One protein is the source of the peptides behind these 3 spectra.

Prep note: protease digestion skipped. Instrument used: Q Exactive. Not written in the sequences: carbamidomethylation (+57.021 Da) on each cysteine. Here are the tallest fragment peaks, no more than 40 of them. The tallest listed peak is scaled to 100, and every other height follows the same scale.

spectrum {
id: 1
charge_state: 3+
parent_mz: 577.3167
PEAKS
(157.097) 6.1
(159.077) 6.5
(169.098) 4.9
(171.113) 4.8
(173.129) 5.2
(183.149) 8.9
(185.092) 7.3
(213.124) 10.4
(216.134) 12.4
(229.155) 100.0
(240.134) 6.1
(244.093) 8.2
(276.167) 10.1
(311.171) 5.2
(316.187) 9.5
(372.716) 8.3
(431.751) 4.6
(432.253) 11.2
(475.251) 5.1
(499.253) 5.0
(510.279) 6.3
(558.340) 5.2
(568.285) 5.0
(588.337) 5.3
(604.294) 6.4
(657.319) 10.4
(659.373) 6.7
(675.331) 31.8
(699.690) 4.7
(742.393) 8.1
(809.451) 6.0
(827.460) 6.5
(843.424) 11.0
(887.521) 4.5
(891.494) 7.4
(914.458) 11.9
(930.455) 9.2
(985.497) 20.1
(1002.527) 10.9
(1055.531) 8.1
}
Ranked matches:
  SASKTEAPAAAKSLTSPL	very strong
Identified fragments: 229.155 y2 | 675.331 b7 | 985.497 b11 | 216.134 internal-SK | 914.458 b10 | 843.424 b9 | 657.319 b7-H2O | 316.187 y3 | 742.393 b16-H2O++ | 185.092 internal-SP | 159.077 b2 | 604.294 b6 | 240.134 internal-APA | 157.097 internal-SP-CO | 311.171 internal-APAA | 475.251 b5 | 169.098 internal-AP | 887.521 y9

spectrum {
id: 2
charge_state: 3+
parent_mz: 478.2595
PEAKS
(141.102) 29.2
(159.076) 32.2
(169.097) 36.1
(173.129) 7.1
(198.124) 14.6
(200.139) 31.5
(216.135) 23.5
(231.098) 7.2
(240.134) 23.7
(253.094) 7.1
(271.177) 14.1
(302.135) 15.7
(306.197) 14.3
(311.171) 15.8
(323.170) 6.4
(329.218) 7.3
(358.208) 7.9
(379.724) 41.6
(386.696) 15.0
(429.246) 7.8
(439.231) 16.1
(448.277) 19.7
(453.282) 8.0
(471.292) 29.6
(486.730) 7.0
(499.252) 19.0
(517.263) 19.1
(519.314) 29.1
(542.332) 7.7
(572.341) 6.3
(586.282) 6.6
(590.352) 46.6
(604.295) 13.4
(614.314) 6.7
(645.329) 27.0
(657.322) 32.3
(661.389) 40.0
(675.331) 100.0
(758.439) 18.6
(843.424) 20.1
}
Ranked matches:
  SASKTEAPAAAKSLT	very strong
Identified fragments: 675.331 b7 | 590.352 y6 | 379.724 y8++ | 661.389 y7 | 169.097 internal-AP | 657.322 b7-H2O | 159.076 b2 | 200.139 internal-AK | 141.102 internal-AP-CO | 519.314 y5 | 240.134 internal-APA | 216.135 internal-SK | 843.424 b9 | 448.277 y4 | 758.439 y8 | 311.171 internal-APAA | 302.135 internal-TEA | 386.696 b8++ | 198.124 internal-SK-H2O | 271.177 internal-AAK | 604.295 b6 | 358.208 internal-AAKS | 329.218 internal-KSL | 231.098 internal-TE | 586.282 b6-H2O | 572.341 y6-H2O

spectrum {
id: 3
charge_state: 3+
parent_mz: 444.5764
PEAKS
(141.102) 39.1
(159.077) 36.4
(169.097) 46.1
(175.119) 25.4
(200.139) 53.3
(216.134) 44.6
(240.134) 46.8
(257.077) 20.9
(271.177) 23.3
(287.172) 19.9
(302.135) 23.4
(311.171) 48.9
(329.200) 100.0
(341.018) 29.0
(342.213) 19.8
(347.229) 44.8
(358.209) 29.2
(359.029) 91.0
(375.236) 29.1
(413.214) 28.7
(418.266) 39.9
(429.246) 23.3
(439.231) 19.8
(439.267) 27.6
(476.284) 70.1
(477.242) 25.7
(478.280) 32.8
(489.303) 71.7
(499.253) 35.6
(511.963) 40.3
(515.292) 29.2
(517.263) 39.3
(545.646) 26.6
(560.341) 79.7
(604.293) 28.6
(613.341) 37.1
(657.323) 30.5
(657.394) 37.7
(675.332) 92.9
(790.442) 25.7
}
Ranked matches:
  SASKTEAPAAAKSL	very strong
Identified fragments: 329.200 y7++ | 675.332 b7 | 560.341 y6 | 489.303 y5 | 311.171 internal-APAA | 240.134 internal-APA | 347.229 y3 | 418.266 y4 | 657.394 y7 | 159.077 b2 | 657.323 b7-H2O | 358.209 internal-AAKS | 604.293 b6 | 439.267 internal-PAAAK | 302.135 internal-TEA | 271.177 internal-AAK | 287.172 internal-ASK | 342.213 internal-AAAK

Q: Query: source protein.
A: Vesicle-associated membrane protein-associated protein B (Vapb, Q9QY76, Mus musculus).

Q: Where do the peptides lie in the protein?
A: SASKTEAPAAAKSL (144-157), SASKTEAPAAAKSLT (144-158), SASKTEAPAAAKSLTSPL (144-161).

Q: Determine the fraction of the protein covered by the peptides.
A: The protein has 243 residues and they cover 18 of them (7%).